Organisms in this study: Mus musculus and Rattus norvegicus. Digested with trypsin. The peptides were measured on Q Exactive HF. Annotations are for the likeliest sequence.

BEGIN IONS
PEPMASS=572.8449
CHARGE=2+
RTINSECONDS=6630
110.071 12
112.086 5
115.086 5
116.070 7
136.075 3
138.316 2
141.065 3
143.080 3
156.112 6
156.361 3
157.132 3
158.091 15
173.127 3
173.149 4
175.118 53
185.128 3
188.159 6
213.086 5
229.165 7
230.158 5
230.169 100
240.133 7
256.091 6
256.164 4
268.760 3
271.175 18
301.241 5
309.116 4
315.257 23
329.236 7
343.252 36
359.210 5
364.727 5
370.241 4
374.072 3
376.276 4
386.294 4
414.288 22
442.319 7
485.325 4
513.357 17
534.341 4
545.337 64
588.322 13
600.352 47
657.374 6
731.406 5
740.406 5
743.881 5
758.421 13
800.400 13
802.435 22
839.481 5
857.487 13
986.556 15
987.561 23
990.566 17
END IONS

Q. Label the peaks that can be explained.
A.
175.118 y1
545.337 y5
731.406 y7
802.435 y8
343.252 b1
414.288 b2
485.325 b3
600.352 b4
657.374 b5
758.421 b6
857.487 b7
158.091 y1-NH3
271.175 y2-NH3
370.241 y3-NH3
740.406 b6-H2O
839.481 b7-H2O
315.257 a1
386.294 a2
115.086 internal AA-CO
143.080 internal AA
112.086 Imm-R-NH3
230.169 whole tag

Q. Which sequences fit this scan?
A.
1. [TMT6plex]-LAADGTVLR [99%]

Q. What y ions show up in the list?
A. y1, y5, y7 and y8.

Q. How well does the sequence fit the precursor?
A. Compared with the calculated m/z (572.8480), the error amounts to -5.4 ppm.

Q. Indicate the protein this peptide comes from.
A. 5'-nucleotidase domain-containing protein 1 (Nt5dc1, Q8C5P5, Mus musculus), residues 78 to 86; it is shared, with other genes numbering 1.

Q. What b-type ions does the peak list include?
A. b1, b2, b3, b4, b5, b6 and b7.